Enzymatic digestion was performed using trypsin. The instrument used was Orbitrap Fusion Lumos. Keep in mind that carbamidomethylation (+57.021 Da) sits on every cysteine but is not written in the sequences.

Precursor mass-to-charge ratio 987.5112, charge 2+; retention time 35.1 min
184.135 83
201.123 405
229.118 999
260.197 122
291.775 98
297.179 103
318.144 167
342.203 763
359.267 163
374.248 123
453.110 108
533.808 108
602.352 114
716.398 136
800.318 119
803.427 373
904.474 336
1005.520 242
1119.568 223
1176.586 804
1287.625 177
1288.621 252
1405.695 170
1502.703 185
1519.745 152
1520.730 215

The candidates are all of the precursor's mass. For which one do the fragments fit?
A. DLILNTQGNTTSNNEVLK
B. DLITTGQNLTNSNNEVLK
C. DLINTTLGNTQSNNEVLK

A

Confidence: 0.99
Peaks accounted for:
201.123,a2
229.118,b2
260.197,y2
342.203,b3
359.267,y3
602.352,y5
716.398,y6
803.427,y7
904.474,y8
1005.520,y9
1119.568,y10
1176.586,y11
1287.625,y12-NH3
1288.621,y12-NH3 M+1
1405.695,y13
1502.703,y14-NH3
1519.745,y14